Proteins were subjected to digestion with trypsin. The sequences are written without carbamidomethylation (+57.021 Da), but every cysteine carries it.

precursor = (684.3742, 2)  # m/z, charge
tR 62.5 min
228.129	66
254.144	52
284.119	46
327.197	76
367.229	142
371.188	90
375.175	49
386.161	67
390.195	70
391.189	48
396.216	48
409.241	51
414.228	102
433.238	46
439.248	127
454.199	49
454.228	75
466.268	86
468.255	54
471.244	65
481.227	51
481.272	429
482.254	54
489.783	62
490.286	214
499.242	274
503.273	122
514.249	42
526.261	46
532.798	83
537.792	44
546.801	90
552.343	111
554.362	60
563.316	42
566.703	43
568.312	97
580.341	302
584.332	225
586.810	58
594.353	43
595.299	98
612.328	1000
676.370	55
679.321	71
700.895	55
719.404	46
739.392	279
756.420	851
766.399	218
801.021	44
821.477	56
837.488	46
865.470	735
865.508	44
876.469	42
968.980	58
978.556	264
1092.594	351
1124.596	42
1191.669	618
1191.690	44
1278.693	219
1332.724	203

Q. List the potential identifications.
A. IAGEQLPGVINVSA
Est. probability: 99%

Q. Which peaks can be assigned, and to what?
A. 327.197 VIN internal; 367.229 LPGV internal; 371.188 b4; 386.161 AGEQ internal; 390.195 y4; 414.228 INVS internal; 481.272 PGVIN internal; 499.242 b5; 503.273 y5; 580.341 PGVINV internal; 584.332 y6-H2O; 595.299 b6-NH3; 612.328 b6; 739.392 y8-NH3; 756.420 y8; 766.399 b8; 865.470 b9; 978.556 b10; 1092.594 b11; 1191.669 b12; 1278.693 b13